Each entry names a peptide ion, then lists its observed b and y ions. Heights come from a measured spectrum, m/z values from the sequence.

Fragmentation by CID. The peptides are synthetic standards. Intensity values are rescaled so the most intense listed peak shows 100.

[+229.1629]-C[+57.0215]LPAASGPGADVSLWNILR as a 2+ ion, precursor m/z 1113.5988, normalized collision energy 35
390.201	44	b1
401.287	1	y3
503.285	51	b2
515.330	5	y4
600.338	5	b3
670.870	2	y12^2
671.375	27	b4
701.409	8	y5
742.412	28	b5
742.896	8	y14^2
814.493	6	y6
829.444	24	b6
862.460	6	y17^2
886.465	20	b7
901.525	16	y7
919.002	6	y18^2
983.518	4	b8
1000.594	98	y8
1040.540	6	b9
1115.621	2	y9
1186.658	6	y10
1226.604	54	b11
1243.679	5	y11
1325.672	10	b12
1340.732	32	y12
1397.754	38	y13
1412.704	5	b13
1484.786	40	y14
1525.788	7	b14
1555.823	18	y15
1626.860	5	y16
1711.868	4	b15
1723.913	100	y17
1825.910	2	b16
1836.997	13	y18
1938.995	2	b17

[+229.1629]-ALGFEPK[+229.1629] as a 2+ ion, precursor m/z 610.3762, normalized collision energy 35
301.207	24	b1
376.276	7	y1
414.291	29	b2
471.313	13	b3
473.328	100	y2
602.371	7	y3
618.381	10	b4
747.424	68	b5
749.440	10	y4
806.461	34	y5
844.477	1	b6
919.545	22	y6

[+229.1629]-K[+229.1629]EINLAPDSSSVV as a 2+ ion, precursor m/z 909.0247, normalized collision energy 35
564.363	51	b6^2
587.428	4	b1
612.889	2	b7^2
670.403	56	b8^2
690.330	24	y7
713.919	10	b9^2
716.471	8	b2
757.435	15	b10^2
761.368	8	y8
800.951	51	b11^2
829.555	9	b3
850.485	52	b12^2
943.598	12	b4
988.495	1	y10
1056.682	30	b5
1127.719	100	b6
1339.799	3	b8
1426.831	1	b9

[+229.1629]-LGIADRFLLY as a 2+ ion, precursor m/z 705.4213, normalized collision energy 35
295.165	4	y2
343.254	17	b1
400.276	16	b2
413.727	4	y6^2
428.266	21	b6^2
501.800	15	b7^2
513.360	27	b3
558.342	61	b8^2
584.397	16	b4
614.884	100	b9^2
699.424	37	b5
711.419	55	y5
826.446	7	y6
855.525	2	b6
897.483	25	y7
1002.593	2	b7
1010.567	7	y8
1067.588	57	y9
1115.677	11	b8
1228.761	4	b9

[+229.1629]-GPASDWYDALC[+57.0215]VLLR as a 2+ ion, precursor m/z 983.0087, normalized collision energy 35
287.192	3	b1
384.244	2	b2
401.287	3	y3
455.282	7	b3
500.355	3	y4
542.314	8	b4
657.341	88	b5
660.386	7	y5
712.356	1	y11^2
755.872	2	y12^2
773.470	5	y6
791.390	1	y13^2
839.917	3	y14^2
843.420	17	b6
844.507	100	y7
959.534	13	y8
1006.483	6	b7
1121.510	82	b8
1122.598	41	y9
1192.547	12	b9
1305.631	14	b10
1308.677	85	y10
1423.704	9	y11
1465.662	6	b11
1510.736	8	y12
1564.730	6	b12
1581.773	1	y13
1677.814	7	b13
1678.826	15	y14
1790.898	6	b14

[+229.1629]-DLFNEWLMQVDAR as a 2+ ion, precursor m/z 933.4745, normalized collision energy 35
345.197	49	b1
360.179	1	y6^2
361.183	6	y3
416.721	7	y7^2
458.281	23	b2
460.251	77	y4
509.761	1	y8^2
574.282	9	y9^2
588.310	10	y5
605.350	27	b3
719.393	65	b4
761.380	2	y12^2
832.435	37	y7
848.435	85	b5
1018.514	68	y8
1034.514	57	b6
1147.556	85	y9
1261.599	41	y10
1278.639	32	b8
1406.698	48	b9
1408.668	44	y11
1505.766	17	b10
1521.752	41	y12
1620.793	100	b11
1691.830	11	b12